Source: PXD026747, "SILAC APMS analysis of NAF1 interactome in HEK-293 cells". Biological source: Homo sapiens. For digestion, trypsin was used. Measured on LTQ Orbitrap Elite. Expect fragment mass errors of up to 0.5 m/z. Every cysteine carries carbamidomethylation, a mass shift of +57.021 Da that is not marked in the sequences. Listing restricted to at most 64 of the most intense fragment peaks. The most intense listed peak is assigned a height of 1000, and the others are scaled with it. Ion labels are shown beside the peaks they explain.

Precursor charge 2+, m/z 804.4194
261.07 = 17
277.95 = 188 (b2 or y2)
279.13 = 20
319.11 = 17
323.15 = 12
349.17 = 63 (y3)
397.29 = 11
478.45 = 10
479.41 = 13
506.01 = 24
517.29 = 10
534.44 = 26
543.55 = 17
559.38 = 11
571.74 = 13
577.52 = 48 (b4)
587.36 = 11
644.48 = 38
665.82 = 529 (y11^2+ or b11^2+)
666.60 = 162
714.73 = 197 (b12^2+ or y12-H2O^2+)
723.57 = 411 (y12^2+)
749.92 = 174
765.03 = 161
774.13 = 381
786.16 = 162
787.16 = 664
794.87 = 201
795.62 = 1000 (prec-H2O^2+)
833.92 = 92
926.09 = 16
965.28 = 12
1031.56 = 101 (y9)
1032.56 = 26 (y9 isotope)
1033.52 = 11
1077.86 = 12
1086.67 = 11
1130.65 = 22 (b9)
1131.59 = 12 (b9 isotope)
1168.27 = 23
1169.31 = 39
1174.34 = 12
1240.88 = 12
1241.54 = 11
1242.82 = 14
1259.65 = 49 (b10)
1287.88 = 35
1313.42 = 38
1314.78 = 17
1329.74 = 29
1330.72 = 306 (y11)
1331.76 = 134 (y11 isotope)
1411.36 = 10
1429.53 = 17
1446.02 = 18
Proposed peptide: R(+6.02)DHR(+6.02)PPCAQEAPR(+6.02)
Assignment confidence: 0.99
PTMs: a heavy SILAC label on R1, a heavy SILAC label on R4 and a heavy SILAC label on R13; Formula: C46[13C]18H104N26O20S; Precursor error: -0.1 ppm; Matched intensity: 54%; Backbone bonds with an ion: 5 of 12; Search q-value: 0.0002; Protein: Sequestosome-1 (SQSTM1, Q13501); Position in protein: 107-119; Organism: Homo sapiens; Measured neutral mass: 1606.824 Da; Residues whose order the peaks leave open: H3-R4, P5-Q9, A11-R13